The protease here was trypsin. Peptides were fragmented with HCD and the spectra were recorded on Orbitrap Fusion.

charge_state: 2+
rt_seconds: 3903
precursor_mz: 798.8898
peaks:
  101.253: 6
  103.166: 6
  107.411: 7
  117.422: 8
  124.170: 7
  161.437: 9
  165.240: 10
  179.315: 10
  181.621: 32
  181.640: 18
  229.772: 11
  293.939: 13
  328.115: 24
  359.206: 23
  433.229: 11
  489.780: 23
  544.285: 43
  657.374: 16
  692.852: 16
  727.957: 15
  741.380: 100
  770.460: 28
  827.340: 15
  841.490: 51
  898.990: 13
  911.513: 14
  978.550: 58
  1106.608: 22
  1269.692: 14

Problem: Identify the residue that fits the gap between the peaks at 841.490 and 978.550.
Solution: The separation is 137.060, consistent with histidine (H) at residue mass 137.059.

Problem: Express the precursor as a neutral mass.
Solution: (m/z − 1.00728) × 2 = 1595.765 Da.

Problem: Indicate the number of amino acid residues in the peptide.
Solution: Length: 14 residues.

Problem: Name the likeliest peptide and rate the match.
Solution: DPDYQHALIGQPSR (prob. 0.99)

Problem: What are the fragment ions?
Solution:
359.206  y3
544.285  y5
657.374  y6
770.460  y7
841.490  y8
978.550  y9
489.780  y9(2+)
1106.608  y10
692.852  y12(2+)
741.380  y13(2+)
328.115  b3
827.340  b7

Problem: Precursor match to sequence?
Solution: The m/z calculates to 798.8919, so the error is -2.6 ppm.

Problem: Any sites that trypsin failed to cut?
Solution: None.

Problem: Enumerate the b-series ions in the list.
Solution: b3 and b7.

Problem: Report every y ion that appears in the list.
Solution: y3, y5, y6, y7, y8, y9, y10, y12 and y13.